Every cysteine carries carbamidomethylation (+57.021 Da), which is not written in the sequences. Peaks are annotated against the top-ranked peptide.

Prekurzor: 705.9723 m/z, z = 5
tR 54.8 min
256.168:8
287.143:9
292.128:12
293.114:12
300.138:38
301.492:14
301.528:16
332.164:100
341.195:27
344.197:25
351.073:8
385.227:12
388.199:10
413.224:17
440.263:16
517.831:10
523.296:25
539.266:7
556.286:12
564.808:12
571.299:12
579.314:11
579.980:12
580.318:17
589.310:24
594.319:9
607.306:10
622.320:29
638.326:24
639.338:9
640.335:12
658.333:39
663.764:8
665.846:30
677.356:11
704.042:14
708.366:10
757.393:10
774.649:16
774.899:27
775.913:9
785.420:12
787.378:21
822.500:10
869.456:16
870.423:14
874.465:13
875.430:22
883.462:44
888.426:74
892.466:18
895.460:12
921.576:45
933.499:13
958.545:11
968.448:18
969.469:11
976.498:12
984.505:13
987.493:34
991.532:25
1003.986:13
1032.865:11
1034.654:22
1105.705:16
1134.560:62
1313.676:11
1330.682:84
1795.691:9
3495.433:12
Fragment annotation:
341.195  y3 +GHK
440.263  y4 +V
571.299  y5 +M
658.333  y6 +S
787.378  y7 +E
888.426  y8 +T
987.493  y9 +V
1134.560  y10 +F
1330.682  y12 +PV
665.846  y12(2+)
984.505  y18(2+)
1313.676  y24(2+)
976.498  y27(3+) +MLG
332.164  b3 +SMI
774.899  y14-H2O(2+)
413.224  b4-H2O
300.138  PAM internal
344.197  PVF internal
607.306  PAMLGH internal
Assignment: SMIVPAMLGHTIAVHN(deam)GKTHVPVFVTESMVGHK
Certainty: moderate
Measured neutral mass: 3524.825 Da

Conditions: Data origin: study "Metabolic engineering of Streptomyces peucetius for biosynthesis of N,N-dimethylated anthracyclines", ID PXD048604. The sample analysed here came from Streptomyces peucetius subsp. caesius. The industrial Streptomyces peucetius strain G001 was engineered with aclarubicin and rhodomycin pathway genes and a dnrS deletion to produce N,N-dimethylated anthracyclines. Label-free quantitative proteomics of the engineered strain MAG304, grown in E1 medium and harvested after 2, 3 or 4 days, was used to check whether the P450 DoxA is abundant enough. Proteolytic enzyme: trypsin. Precursors were fragmented using HCD; instrument: Q Exactive HF.